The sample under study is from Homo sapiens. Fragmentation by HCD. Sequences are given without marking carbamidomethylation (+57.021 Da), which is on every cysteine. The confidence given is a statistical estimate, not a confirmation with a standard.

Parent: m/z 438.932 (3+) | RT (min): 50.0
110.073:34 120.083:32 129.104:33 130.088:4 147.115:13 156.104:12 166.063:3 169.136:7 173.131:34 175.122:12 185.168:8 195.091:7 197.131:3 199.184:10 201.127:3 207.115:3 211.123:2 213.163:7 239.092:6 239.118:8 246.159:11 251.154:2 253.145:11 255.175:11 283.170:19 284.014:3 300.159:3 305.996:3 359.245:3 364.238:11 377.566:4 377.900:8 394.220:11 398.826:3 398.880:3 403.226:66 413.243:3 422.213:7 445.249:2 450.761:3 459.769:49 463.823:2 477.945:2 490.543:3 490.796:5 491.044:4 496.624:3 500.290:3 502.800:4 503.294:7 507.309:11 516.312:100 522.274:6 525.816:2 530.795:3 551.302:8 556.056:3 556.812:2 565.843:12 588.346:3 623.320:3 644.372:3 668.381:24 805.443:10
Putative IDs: {"ALVLIHGEVVHK": "almost certain"}
Formula: C61H103N17O15
Monoisotopic mass: 1313.7820 Da
Share of listed intensity explained: 57%
From protein: Phytanoyl-CoA dioxygenase domain-containing protein 1 (PHYHD1, Q5SRE7)
Location: 236-247
Identified fragments:
mz,ion
110.07,immonium H
129.10,y1-H2O+
130.09,y1-NH3+
147.12,y1+
185.17,LV-CO internal
195.09,HG internal
213.16,LV internal
251.15,IH internal
364.24,LIH internal
377.57,y10+++
394.22,y7-H2O++
403.23,y7++
450.76,y8-H2O++
459.77,y8++
516.31,y9++
565.84,y10++
668.38,y6+
805.44,y7+